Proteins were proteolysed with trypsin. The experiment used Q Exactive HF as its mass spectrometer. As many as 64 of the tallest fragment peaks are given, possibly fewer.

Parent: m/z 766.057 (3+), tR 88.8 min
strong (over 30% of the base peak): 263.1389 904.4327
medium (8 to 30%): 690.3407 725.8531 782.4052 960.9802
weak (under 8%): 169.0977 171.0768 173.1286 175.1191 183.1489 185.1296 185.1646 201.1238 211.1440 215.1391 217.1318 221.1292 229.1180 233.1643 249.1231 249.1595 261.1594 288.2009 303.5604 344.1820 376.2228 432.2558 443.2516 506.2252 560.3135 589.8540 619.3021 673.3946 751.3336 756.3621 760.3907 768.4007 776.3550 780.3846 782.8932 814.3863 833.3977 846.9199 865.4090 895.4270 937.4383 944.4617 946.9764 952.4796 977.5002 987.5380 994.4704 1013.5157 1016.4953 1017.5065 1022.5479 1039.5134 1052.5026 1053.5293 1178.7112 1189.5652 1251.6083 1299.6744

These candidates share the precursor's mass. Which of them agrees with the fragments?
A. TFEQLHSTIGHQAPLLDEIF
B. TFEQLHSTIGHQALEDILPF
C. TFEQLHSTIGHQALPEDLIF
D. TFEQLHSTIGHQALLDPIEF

Answer: B
b and y ions matched in the spectrum: 8 for A, 15 for B, 9 for C and 9 for D.

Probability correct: 0.99
What each peak is:
263.14	y2
904.43	b16++
725.85	b13++
960.98	b17++
690.34	b12++
782.41	b14++
895.43	b16-H2O++
846.92	b15++
1017.51	b18++
756.36	b6
952.48	b17-NH3++
201.12	int DI-CO
376.22	y3
211.14	int LP
1251.61	b11
249.12	b2
215.14	int TI
229.12	int DI
221.13	a2
183.15	int LP-CO
506.23	b4
1039.51	b9-H2O
944.46	b8
760.39	prec-NH3+++
619.30	b5
185.13	int AL